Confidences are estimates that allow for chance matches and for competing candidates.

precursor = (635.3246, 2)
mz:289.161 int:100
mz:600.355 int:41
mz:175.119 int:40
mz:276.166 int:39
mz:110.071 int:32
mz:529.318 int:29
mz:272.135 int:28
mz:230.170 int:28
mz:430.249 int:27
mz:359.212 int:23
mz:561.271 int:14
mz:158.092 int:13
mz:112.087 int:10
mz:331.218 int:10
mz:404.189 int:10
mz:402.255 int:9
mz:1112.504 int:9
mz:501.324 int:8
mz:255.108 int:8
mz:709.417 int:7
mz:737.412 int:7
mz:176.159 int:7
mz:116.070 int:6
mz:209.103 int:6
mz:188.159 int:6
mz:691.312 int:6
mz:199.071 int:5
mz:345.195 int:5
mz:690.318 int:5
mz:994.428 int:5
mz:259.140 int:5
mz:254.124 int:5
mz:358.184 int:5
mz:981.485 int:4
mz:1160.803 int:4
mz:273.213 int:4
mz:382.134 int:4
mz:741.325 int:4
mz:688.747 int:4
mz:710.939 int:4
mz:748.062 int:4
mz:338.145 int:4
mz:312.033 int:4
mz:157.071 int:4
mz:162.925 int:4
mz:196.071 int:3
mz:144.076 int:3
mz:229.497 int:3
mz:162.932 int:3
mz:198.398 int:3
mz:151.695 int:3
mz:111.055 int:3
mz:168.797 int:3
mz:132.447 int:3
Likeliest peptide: [TMT6plex]-EAVAHEN[Deamidated]NR
Conf.: almost certain
Mods: a TMT 6/10/11-plex tag on the N-terminus and deamidation on N7
Elemental formula: C49[13C]4H85N16[15N]O19
Intensity explained: 70%
Bond coverage: 8 of 8
From protein: Gamma-soluble NSF attachment protein (NAPG, Q99747)
Organism: Homo sapiens
Interpreted peaks:
m/z 110.071: Imm-H
m/z 112.087: Imm-R-NH3
m/z 158.092: y1-NH3
m/z 175.119: y1
m/z 209.103: internal-AH
m/z 230.170: tag ion
m/z 272.135: y2-NH3
m/z 289.161: y2
m/z 331.218: a1
m/z 338.145: internal-AHE
m/z 359.212: b1
m/z 382.134: internal-HEN[Deamidated]
m/z 402.255: a2
m/z 404.189: y3
m/z 430.249: b2
m/z 501.324: a3
m/z 529.318: b3
m/z 600.355: b4
m/z 709.417: a5
m/z 737.412: b5
m/z 741.325: y6
m/z 981.485: b7

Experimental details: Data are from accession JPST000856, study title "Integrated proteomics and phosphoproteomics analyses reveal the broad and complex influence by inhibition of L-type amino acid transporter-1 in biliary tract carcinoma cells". Sample: Homo sapiens. Sample conditions: strain: KKU-100; material: biliary tract cancer cells; extract: whole proteome. The proteins were cleaved with trypsin. The instrument was Q Exactive.